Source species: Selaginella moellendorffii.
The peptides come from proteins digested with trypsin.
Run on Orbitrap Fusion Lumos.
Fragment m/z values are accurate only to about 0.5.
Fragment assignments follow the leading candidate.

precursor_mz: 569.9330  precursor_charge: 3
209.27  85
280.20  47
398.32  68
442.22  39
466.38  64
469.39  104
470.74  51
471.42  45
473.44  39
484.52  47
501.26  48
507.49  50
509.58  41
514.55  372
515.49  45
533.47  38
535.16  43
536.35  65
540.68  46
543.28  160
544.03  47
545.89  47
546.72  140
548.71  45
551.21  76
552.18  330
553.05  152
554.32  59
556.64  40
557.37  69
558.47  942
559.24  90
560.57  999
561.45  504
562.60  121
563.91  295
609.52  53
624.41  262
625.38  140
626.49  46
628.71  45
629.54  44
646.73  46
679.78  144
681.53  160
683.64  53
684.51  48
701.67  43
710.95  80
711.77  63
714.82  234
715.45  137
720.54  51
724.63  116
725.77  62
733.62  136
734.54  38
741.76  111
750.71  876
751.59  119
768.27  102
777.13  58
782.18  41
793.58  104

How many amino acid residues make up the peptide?
Residues: 16.

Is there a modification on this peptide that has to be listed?
None.

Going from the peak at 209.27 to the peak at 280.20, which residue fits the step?
gap=70.93; residue=alanine (A); residue mass=71.04

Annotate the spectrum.
750.71 is y(14)++, 514.55 is y(9)++, 714.82 is y(13)++, 679.78 is y(12)++, 733.62 is b(14)++, 768.27 is b(8), 209.27 is b(2), 470.74 is y(8)++, 280.20 is b(3)

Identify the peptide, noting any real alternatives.
#1 AHAATNDSGYHQLVSH	0.99

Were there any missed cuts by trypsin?
No missed cleavages.

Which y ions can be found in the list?
y8, y9, y12, y13 and y14.

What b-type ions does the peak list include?
b2, b3, b8 and b14.

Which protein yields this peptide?
Lipoxygenase (SELMODRAFT_446635, D8ST62), residues 488 to 503; it is shared, with other genes numbering 3.